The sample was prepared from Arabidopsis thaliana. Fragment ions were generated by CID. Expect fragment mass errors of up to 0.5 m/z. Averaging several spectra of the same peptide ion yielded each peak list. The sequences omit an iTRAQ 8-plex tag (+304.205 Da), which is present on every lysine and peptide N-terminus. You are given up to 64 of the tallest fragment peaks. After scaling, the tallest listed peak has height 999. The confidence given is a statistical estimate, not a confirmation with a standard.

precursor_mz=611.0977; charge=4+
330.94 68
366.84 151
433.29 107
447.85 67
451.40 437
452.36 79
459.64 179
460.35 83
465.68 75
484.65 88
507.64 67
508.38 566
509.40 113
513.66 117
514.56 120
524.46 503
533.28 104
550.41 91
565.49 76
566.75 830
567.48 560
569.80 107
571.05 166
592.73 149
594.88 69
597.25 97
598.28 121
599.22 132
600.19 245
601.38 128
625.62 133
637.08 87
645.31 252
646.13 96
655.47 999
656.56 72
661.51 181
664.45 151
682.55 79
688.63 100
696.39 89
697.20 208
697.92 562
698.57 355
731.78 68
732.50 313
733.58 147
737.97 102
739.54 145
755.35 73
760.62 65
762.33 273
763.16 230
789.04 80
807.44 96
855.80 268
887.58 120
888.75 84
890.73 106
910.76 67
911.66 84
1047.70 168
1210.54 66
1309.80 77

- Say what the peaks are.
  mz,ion
451.40,y1
508.38,y2
566.75,y8^2
697.92,y10^2
855.80,y12^2
533.28,b2
661.51,b3
732.50,b4
1047.70,b6
524.46,b6^2
1210.54,b7
1309.80,b8
655.47,b8^2
760.62,b10^2
789.04,b11^2
433.29,y1-H2O or y5^2
452.36,y1 13C
509.40,y2 13C
733.58,b4 13C

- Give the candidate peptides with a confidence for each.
  DIQAWEYVPLGPFLGK [very high, 99%]

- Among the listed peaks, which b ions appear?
  b2, b3, b4, b6, b7, b8, b10 and b11.

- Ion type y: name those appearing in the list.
  y1, y2, y8, y10 and y12.

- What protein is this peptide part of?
  Fumarylacetoacetase (FAH, Q8RW90), residues 243 to 258.